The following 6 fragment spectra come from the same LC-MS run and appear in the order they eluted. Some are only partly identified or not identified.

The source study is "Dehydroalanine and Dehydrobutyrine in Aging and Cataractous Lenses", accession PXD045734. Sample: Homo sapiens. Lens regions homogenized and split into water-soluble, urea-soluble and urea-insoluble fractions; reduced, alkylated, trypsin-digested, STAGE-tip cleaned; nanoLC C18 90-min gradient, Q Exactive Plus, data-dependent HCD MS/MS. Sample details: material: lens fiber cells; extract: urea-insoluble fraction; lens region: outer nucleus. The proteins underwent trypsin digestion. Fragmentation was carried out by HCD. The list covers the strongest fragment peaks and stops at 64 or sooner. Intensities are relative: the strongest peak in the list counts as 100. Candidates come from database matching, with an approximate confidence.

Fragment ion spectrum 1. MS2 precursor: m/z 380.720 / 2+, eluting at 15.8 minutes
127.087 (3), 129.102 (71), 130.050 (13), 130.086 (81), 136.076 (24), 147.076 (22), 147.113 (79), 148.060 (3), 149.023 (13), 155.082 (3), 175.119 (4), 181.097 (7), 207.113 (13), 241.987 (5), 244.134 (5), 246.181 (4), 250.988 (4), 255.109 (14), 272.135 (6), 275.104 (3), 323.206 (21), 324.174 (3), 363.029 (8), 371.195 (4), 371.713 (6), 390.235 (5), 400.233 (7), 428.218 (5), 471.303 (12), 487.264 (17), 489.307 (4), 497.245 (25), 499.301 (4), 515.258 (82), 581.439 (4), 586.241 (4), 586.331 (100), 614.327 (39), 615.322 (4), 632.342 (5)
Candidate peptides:
1. DRVGSVK [secure]
Mods: none; Chemical formula: C31H57N11O11; Theoretical neutral mass: 759.4239 Da; Bonds covered: 5 of 6; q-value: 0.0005; Protein match: Beta-crystallin B1 (CRYBB1, P53674); Order taken from the database: G4-S5
Fragment ions:
- 586.331: a6
- 515.258: b5
- 130.086: y1-17
- 147.113: y1
- 129.102: y1-18
- 614.327: b6
- 497.245: b5-18
- 323.206: y6^2
- 487.264: a5
- 255.109: b2-17
- 400.233: internal RVGS
- 371.713: precursor-18^2
- 272.135: b2
- 390.235: y4
- 246.181: y2
- 489.307: y5

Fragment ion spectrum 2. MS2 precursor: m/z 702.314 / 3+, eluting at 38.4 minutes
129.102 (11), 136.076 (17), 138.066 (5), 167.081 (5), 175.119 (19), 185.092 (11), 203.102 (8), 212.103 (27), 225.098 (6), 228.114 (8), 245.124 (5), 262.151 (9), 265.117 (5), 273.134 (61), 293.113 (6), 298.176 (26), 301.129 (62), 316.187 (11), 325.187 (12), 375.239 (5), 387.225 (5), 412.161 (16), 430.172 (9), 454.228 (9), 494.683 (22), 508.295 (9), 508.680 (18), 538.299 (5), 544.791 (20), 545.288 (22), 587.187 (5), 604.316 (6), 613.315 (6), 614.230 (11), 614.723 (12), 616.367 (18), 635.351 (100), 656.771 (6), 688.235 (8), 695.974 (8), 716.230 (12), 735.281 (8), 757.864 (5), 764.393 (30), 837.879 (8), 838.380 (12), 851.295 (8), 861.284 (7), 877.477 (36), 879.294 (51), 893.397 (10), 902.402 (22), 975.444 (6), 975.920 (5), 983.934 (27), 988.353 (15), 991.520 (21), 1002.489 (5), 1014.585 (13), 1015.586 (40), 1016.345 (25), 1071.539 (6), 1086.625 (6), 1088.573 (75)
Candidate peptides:
1. HYEC(+57.02)SSDHPNLQ(+0.98)PYLSR picked at isotope +1 [probable]
Mods: carbamidomethylation on C4 and deamidation on Q12; Chemical formula: C90H130N26O31S; Theoretical neutral mass: 2102.9116 Da; Bonds covered: 14 of 16; Protein match: Gamma-crystallin D (CRYGD, P07320); Order taken from the database: S5-D7
Fragment ions:
- 635.351: y5
- 1088.573: y9
- 301.129: b2
- 273.134: a2
- 879.294: b7
- 877.477: y7
- 764.393: y6
- 212.103: internal PN
- 983.934: y16^2
- 1016.345: b8
- 545.288: y9^2 isotope
- 902.402: y15^2
- 991.520: y8
- 544.791: y9^2
- 175.119: y1
- 508.680: b8^2
- 136.076: immonium Y
- 412.161: b3-18
- 988.353: a8
- 838.380: y14^2 isotope
- 325.187: internal PNL
- 614.230: b10^2
- 893.397: y15-18^2
- 262.151: y2
- 454.228: internal PNLQ(+0.98)
- 430.172: b3
- 837.879: y14^2
- 851.295: a7
- 695.974: precursor-18^3
- 861.284: b7-18
- 604.316: y10-18^2
- 1071.539: y9-17
- 613.315: y10^2
- 293.113: internal YE
- 265.117: internal YE-28
- 538.299: y4
- 245.124: y2-17
- 757.864: y13^2
- 375.239: y3

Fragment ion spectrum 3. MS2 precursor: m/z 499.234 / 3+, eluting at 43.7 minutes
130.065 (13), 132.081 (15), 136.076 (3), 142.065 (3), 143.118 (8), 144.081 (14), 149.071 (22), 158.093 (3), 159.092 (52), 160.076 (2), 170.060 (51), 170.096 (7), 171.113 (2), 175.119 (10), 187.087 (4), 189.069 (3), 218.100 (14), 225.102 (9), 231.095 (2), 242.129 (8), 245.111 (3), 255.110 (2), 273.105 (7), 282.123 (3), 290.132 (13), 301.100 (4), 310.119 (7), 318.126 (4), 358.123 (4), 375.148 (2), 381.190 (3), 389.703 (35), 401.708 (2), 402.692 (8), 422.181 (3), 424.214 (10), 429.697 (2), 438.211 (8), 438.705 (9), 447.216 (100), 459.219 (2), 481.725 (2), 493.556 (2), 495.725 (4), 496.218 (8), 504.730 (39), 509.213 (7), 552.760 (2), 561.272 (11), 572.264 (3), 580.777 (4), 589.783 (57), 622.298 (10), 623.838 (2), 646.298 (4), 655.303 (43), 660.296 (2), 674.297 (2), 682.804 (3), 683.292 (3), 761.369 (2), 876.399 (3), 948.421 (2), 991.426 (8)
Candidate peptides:
1. WMGLN(+0.98)DRLSSC(+57.02)R [secure]
Mods: deamidation on N5 and carbamidomethylation on C11; Chemical formula: C61H98N20O20S2; Theoretical neutral mass: 1494.6708 Da; Bonds covered: 10 of 11; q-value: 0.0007; Protein match: Gamma-crystallin S (CRYGS, P22914); Order taken from the database: S10-C11
Fragment ions:
- 447.216: y7^2
- 589.783: y10^2
- 159.092: immonium W
- 655.303: y11^2
- 504.730: y8^2
- 389.703: y6^2
- 290.132: a2
- 561.272: y9^2
- 622.298: y5
- 175.119: y1
- 438.705: y7-17^2
- 496.218: y8-17^2
- 143.118: internal GL-28
- 991.426: y8-17
- 438.211: y7-18^2
- 509.213: y4
- 495.725: y8-18^2
- 580.777: y10-18^2
- 646.298: y11-18^2
- 318.126: b2
- 381.190: y6-17^2
- 158.093: y1-17
- 876.399: y7-17
- 572.264: b10-18^2
- 189.069: internal MG
- 422.181: y3
- 493.556: precursor-17^3
- 552.760: y9-17^2
- 761.369: y6-17
- 375.148: b3
- 171.113: internal GL
- 255.110: y4^2

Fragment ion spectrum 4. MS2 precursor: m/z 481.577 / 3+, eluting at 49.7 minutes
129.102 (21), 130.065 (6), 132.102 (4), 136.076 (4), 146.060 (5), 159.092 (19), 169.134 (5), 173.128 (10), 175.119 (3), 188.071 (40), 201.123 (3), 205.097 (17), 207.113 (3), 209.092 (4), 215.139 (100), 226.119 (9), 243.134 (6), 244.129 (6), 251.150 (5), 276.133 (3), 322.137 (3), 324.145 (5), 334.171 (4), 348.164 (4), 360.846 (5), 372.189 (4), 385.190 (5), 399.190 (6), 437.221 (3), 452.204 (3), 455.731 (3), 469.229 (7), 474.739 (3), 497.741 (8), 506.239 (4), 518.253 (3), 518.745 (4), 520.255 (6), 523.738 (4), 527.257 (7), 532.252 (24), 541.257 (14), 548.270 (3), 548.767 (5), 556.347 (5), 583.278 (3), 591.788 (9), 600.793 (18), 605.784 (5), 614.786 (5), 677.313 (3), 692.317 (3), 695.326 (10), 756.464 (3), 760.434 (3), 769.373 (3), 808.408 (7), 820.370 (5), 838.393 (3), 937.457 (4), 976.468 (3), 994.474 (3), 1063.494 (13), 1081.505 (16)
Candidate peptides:
1. DKQWHLEGSFPV [secure]
Mods: none; Chemical formula: C67H95N17O19; Theoretical neutral mass: 1441.6990 Da; Bonds covered: 8 of 11; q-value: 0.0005; Protein match: Beta-crystallin B1 (CRYBB1, P53674); Order taken from the database: D1-K2, W4-H5, P11-V12
Fragment ions:
- 215.139: y2
- 532.252: b9-18^2
- 159.092: immonium W
- 1081.505: b9
- 541.257: b9^2
- 1063.494: b9-18
- 695.326: b5
- 226.119: b2-18
- 591.788: y10-17^2
- 497.741: b8^2
- 808.408: b6
- 469.229: b7^2
- 527.257: y9-18^2
- 243.134: internal LE
- 244.129: b2
- 324.145: internal WH
- 251.150: internal HL
- 605.784: b10-18^2
- 614.786: b10^2
- 937.457: b7
- 372.189: b3
- 348.164: b5^2
- 994.474: b8
- 452.204: internal QWH
- 976.468: b8-18
- 677.313: b5-18

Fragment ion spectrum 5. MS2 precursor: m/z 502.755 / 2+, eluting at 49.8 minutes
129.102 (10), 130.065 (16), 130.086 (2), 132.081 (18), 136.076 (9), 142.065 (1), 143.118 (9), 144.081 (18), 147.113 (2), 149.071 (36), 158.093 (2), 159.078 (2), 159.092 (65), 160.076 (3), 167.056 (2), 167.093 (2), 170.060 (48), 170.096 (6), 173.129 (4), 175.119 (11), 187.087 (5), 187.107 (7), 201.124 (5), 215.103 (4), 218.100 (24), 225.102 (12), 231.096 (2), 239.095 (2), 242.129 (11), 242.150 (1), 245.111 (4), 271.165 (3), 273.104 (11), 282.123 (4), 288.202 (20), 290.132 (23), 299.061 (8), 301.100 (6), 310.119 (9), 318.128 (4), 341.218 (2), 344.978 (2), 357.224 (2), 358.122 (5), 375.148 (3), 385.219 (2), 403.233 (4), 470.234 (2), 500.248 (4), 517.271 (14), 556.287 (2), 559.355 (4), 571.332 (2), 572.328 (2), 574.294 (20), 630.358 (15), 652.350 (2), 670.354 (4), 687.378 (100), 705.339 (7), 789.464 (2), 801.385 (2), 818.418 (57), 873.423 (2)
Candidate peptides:
1. WMGLNDRL [secure]
Mods: none; Chemical formula: C44H69N13O12S; Theoretical neutral mass: 1003.4909 Da; Bonds covered: 6 of 7; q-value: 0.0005; Protein match: Gamma-crystallin S (CRYGS, P22914); Order taken from the database: R7-L8
Fragment ions:
- 687.378: y6
- 159.092: immonium W
- 818.418: y7
- 290.132: a2
- 288.202: y2
- 630.358: y5
- 517.271: y4
- 318.128: b2
- 670.354: y6-17
- 403.233: y3
- 500.248: y4-17
- 375.148: b3
- 385.219: y3-18
- 801.385: y7-17

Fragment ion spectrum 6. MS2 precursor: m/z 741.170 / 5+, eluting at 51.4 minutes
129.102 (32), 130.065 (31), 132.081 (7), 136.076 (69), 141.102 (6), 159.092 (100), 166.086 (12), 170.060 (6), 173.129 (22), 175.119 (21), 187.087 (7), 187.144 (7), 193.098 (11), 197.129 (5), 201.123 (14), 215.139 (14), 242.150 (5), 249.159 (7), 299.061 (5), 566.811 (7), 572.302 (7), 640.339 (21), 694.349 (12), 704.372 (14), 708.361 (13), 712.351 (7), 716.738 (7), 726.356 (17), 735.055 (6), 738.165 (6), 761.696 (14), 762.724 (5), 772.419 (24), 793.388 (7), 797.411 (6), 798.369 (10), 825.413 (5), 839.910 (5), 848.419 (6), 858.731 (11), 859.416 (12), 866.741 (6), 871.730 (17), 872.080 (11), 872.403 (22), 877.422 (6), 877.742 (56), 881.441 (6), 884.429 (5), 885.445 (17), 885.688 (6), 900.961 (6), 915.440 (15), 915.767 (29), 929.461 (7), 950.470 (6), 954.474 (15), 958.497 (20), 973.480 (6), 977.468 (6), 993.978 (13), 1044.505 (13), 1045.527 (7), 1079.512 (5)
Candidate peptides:
1. SLKVESGAWIGYEH(+57.02)TSFC(+57.02)GQQFILERGEYPR [outside chance]
2. SLKVESGAWIGYE(+57.02)HTSFC(+57.02)GQQFILERGEYPR [outside chance]
Positional isomers that this scan does not fully resolve.
Fragment ions (top candidate):
- 159.092: immonium W
- 136.076: immonium Y
- 877.742: y21^3
- 915.767: y22^3 isotope
- 772.419: b8
- 173.129: a2
- 175.119: y1
- 640.339: y10^2
- 958.497: b9
- 915.440: y22^3
- 201.123: b2
- 704.372: y11^2
- 993.978: y16^2
- 1044.505: y17^2
- 858.731: y20^3
- 566.811: y9^2
- 950.470: y15^2
- 977.468: y23^3